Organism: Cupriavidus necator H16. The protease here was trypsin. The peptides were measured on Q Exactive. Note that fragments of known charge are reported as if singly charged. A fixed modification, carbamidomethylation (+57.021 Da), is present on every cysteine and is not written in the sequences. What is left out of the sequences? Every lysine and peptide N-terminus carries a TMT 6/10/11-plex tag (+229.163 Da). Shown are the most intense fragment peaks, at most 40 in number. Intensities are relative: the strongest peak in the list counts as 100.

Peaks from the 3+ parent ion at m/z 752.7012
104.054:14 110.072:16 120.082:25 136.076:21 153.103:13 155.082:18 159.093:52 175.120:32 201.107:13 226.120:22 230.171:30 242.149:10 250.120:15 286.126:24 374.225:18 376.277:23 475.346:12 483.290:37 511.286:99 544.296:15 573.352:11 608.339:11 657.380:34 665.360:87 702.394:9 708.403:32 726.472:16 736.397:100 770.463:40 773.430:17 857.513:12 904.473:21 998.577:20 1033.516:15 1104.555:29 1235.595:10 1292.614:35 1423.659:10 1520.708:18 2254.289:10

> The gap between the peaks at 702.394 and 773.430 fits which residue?
It works out to 71.036, which fits alanine (A) (residue mass 71.037).

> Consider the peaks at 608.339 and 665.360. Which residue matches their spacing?
The distance between the peaks is 57.021, which fits the residue mass of glycine (G), 57.021.

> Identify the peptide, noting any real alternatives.
  SGHPGAPMGMAEMAEVLWR, 99%

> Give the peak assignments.
104.054 immonium M | 110.072 immonium H | 155.082 internal PG | 159.093 immonium W | 175.120 y1+ | 226.120 internal PGA | 230.171 intact tag | 374.225 b2+ | 483.290 a3+ | 511.286 b3+ | 573.352 y4+ | 608.339 b4+ | 665.360 b5+ | 702.394 y5+ | 708.403 a6+ | 736.397 b6+ | 773.430 y6+ | 904.473 y7+ | 1033.516 y8+ | 1104.555 y9+ | 1235.595 y10+ | 1292.614 y11+ | 1423.659 y12+ | 1520.708 y13+

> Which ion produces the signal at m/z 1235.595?
The identity of the m/z 1235.595 peak is y10+: the last 10 residues (MAEMAEVLWR), charge 1+.

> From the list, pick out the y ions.
y1, y4, y5, y6, y7, y8, y9, y10, y11, y12 and y13.

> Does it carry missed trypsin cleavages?
No, none.